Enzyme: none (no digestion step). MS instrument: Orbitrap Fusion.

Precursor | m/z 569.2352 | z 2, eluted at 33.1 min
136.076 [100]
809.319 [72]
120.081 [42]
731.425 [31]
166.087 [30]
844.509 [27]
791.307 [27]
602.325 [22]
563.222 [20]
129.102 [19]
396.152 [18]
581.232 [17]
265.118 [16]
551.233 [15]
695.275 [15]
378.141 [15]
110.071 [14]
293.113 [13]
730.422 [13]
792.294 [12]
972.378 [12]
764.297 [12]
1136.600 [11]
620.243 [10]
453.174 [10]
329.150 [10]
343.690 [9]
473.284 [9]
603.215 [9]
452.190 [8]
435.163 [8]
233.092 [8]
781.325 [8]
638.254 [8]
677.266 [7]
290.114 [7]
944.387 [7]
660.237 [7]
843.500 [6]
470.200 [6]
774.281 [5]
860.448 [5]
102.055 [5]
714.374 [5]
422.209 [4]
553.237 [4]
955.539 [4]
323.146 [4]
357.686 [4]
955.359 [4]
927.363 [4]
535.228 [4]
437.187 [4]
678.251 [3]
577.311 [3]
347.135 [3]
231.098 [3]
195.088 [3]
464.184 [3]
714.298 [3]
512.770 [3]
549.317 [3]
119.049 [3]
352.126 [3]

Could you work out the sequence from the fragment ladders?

The precursor m/z of 569.2352 at charge 2+ translates to a neutral mass of 1136.456 Da.

Starting from a proton (1.007), the b series reads from the N-terminus:
b? 396.152: +395.145 = an unread stretch
b? 453.174: +57.022 = G
b? 581.232: +128.058 = Q
b? 638.254: +57.022 = G
b? 695.275: +57.021 = G
b? 809.319: +114.044 = N
b? 972.378: +163.059 = Y
Spacing between the final b ion and MH+ minus water: 147.07 = F

Reading, N- to C-terminus: [gap 395.145]GQGGNYF (unresolved stretches are given as masses).

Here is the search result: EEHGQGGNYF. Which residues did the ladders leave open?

395.145: EEH, 395.144 by calculation
Peptide mass: 1136.452 Da (calculated).

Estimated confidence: 0.99
Peak labels: a1+ (102.055) | imm. H (110.071) | imm. F (120.081) | imm. Y (136.076) | y1+ (166.087) | internal-HG (195.088) | a2+ (231.098) | internal-HGQ (323.146) | y2+ (329.150) | b3-H2O+ (378.141) | b3+ (396.152) | b4-H2O+ (435.163) | internal-EHGQ (452.190) | b4+ (453.174) | a5+ (553.237) | b5-H2O+ (563.222) | b5+ (581.232) | b6-H2O+ (620.243) | b6+ (638.254) | b7-H2O+ (677.266) | b7-NH3+ (678.251) | b7+ (695.275) | a8+ (781.325) | b8-H2O+ (791.307) | b8-NH3+ (792.294) | b8+ (809.319) | a9+ (944.387) | b9-NH3+ (955.359) | b9+ (972.378)